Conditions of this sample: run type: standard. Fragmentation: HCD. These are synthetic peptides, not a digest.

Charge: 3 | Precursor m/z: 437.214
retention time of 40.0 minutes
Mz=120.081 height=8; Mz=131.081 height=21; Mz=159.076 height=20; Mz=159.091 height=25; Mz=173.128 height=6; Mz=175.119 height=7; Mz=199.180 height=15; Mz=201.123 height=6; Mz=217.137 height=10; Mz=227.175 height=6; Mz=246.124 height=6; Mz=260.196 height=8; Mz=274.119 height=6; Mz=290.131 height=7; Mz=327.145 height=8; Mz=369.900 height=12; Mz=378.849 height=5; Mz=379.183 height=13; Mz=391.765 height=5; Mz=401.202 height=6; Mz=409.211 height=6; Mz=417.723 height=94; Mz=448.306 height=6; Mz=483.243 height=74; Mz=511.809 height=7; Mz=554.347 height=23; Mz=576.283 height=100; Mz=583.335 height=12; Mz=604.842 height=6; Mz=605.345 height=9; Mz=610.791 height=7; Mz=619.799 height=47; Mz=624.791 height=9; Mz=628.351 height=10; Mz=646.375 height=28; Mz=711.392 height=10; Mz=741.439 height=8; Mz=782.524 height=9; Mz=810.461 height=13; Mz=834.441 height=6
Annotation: 175.12 -> y1, 834.44 -> y6, 417.72 -> y6 2+, 483.24 -> y7 2+, 576.28 -> y8 2+, 619.80 -> y9 2+, 159.08 -> b2, 409.21 -> y6-NH3 2+, 610.79 -> y9-H2O 2+, 327.15 -> b3-H2O, 131.08 -> a2, 246.12 -> internal SW-CO, 274.12 -> internal SW, 120.08 -> imm. F, 159.09 -> imm. W
Candidate: ASWMPMFQRR
P(correct): 99%
Modified residues: none
Elemental formula: C58H88N18O13S2
Theoretical neutral mass: 1308.6220 Da
Matched intensity: 64%
Bonds covered: 5 of 9
Order taken from the database: P5-R9